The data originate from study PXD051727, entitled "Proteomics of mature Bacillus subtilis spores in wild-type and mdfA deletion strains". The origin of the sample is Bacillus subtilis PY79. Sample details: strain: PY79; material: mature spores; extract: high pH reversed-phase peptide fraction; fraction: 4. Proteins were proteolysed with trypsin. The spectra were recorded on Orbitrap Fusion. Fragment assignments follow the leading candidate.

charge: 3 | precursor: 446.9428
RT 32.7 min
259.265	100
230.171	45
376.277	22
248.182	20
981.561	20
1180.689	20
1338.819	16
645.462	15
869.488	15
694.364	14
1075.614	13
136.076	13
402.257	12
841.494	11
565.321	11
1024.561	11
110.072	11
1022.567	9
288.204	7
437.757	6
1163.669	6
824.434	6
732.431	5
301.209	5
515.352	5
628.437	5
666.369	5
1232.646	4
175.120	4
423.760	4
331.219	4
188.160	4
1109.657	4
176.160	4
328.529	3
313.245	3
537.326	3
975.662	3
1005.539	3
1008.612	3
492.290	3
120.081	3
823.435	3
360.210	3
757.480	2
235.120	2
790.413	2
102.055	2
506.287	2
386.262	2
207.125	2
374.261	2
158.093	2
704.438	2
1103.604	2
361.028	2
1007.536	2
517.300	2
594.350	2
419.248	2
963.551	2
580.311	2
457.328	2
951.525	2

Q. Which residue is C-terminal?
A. That is lysine (K).

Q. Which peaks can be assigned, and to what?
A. y1 +K(tmt) 376.277; y3 +LR 645.462; y6 +AYE 1008.612; b1 +(tmt)-T 331.219; b2 +A 402.257; b3 +Y 565.321; b4 +E 694.364; b6 +LR 963.551; y2-NH3 515.352; y3-NH3 628.437; y4-NH3 757.480; a2 374.261; a3 537.326; a4 666.369; precursor 1338.819; imm E 102.055; imm Y 136.076; cleaved tag 230.171

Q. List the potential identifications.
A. (tmt)-TAYELRK(tmt) (prob. 98%)